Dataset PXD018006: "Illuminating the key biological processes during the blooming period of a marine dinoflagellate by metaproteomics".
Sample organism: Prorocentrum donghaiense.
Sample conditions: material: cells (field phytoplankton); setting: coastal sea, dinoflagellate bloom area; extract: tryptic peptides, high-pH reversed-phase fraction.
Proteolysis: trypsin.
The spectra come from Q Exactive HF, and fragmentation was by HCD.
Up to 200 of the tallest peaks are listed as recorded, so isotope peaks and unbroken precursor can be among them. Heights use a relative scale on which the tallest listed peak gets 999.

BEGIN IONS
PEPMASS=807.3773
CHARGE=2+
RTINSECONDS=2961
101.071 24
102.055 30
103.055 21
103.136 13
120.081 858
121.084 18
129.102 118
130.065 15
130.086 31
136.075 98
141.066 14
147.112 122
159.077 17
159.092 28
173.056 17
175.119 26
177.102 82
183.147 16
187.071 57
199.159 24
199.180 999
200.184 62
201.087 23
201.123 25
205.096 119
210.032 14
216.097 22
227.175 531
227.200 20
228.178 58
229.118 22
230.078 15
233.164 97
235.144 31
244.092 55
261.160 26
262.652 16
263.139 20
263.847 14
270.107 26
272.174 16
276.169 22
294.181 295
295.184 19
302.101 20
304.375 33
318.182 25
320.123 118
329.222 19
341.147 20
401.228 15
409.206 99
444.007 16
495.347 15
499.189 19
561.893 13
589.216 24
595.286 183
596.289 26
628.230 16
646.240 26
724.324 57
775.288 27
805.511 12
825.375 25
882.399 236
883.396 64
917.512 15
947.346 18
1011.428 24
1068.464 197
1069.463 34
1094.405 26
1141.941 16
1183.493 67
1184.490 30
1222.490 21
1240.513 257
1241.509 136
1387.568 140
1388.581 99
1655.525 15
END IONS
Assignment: no peptide assigned
Precursor neutral mass: 1612.740 Da